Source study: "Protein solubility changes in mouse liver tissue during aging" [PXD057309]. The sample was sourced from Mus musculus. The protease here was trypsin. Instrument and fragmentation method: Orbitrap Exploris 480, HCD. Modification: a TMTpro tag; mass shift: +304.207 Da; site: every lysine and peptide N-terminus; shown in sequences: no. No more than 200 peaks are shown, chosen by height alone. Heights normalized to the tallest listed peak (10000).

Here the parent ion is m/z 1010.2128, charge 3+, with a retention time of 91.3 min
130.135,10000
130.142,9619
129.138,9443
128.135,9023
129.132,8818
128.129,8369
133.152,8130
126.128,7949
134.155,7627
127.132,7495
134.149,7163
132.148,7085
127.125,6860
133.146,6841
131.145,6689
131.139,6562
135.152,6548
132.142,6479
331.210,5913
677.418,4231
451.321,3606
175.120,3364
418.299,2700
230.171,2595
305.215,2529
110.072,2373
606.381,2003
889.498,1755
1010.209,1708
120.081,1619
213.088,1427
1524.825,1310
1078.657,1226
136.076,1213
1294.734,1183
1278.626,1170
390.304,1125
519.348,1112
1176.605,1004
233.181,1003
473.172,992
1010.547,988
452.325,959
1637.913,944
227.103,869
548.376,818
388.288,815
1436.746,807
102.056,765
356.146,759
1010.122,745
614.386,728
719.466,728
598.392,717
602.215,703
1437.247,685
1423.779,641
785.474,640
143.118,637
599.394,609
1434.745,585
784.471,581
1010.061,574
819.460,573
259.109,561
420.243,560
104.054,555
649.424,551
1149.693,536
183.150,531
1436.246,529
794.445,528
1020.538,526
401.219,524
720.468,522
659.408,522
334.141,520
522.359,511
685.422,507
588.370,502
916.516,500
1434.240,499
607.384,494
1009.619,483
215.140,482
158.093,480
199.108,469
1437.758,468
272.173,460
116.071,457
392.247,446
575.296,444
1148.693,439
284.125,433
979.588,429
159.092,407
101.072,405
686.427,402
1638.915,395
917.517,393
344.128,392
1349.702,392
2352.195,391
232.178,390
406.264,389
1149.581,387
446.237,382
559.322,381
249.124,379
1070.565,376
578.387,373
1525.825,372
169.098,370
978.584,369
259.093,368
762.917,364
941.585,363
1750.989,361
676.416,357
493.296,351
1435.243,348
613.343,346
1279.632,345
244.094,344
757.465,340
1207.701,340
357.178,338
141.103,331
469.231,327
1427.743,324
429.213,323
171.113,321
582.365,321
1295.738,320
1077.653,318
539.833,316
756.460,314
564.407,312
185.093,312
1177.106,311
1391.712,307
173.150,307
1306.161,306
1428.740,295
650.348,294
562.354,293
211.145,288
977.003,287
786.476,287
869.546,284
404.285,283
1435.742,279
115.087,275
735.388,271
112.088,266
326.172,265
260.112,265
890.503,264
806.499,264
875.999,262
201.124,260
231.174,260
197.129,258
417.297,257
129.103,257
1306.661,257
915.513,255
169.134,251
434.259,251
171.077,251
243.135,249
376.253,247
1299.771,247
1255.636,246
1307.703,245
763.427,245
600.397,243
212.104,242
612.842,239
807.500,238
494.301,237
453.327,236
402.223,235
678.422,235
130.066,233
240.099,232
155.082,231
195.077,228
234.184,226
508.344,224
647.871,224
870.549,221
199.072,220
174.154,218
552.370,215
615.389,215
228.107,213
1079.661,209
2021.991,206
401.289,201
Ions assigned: [(175.120, "y_1"), (331.210, "y_3"), (446.237, "y_4"), (559.322, "y_5"), (1078.657, "y_7"), (539.833, "y_7²⁺"), (1207.701, "y_8"), (1294.734, "y_9"), (647.871, "y_9²⁺"), (1423.779, "y_10"), (1524.825, "y_11"), (762.917, "y_11²⁺"), (1637.913, "y_12"), (819.460, "y_12²⁺"), (1750.989, "y_13"), (875.999, "y_13²⁺"), (1070.565, "y_16²⁺"), (2352.195, "y_18"), (1176.605, "y_18²⁺"), (1255.636, "y_20²⁺"), (1306.161, "y_21²⁺"), (418.299, "b_1"), (519.348, "b_2"), (606.381, "b_3"), (677.418, "b_4"), (889.498, "b_6"), (1020.538, "b_7"), (1149.581, "b_8"), (1278.626, "b_9"), (1391.712, "b_10"), (1349.702, "b_19²⁺"), (1427.743, "b_21²⁺"), (158.093, "y_1-NH3"), (429.213, "y_4-NH3"), (588.370, "b_3-H2O"), (659.408, "b_4-H2O"), (756.460, "b_5-H2O"), (390.304, "a_1"), (578.387, "a_3"), (649.424, "a_4"), (1010.209, "prec³⁺"), (141.103, "internal AP-CO"), (169.098, "internal AP"), (185.093, "internal PD-CO"), (197.129, "internal LT-H2O"), (213.088, "internal PD"), (215.140, "internal LT"), (243.135, "internal EI"), (259.093, "internal EE"), (284.125, "internal APD"), (344.128, "internal PDM"), (357.178, "internal TSAP"), (473.172, "internal PDME"), (602.215, "internal PDMEE"), (102.056, "immonium E"), (104.054, "immonium M"), (112.088, "immonium R-NH3"), (305.215, "cleaved tag"), (126.128, "tag reporter"), (127.125, "tag reporter"), (127.132, "tag reporter"), (128.129, "tag reporter"), (128.135, "tag reporter"), (129.132, "tag reporter"), (129.138, "tag reporter"), (130.135, "tag reporter"), (130.142, "tag reporter"), (131.139, "tag reporter"), (131.145, "tag reporter"), (132.142, "tag reporter"), (132.148, "tag reporter"), (133.146, "tag reporter"), (133.152, "tag reporter"), (134.149, "tag reporter"), (134.155, "tag reporter"), (135.152, "tag reporter"), (607.384, "b_3 iso1"), (678.422, "b_4 iso1"), (890.503, "b_6 iso1"), (1010.547, "prec³⁺ iso1"), (1079.661, "y_7 iso1"), (1177.106, "y_18²⁺ iso1"), (1279.632, "b_9 iso1"), (1295.738, "y_9 iso1"), (1306.661, "y_21²⁺ iso1"), (1525.825, "y_11 iso1"), (1638.915, "y_12 iso1")]
Top hit: ITSAPDMEEILTESESKLDGVR (firm, 99%)
Chemical formula: C117[13C]14H220N28[15N]4O46S
Theoretical neutral mass: 3027.5931 Da
Error: +7.7 ppm
Matched intensity: 78%
Cleavages seen: 18 of 21
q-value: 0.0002
From protein: Translin-associated protein X (Tsnax, Q9QZE7)
Position in protein: 77-98
Organism: Mus musculus
Measured neutral mass: 3027.617 Da
Residues whose order the peaks leave open: P5-D6, S16-K17, G20-V21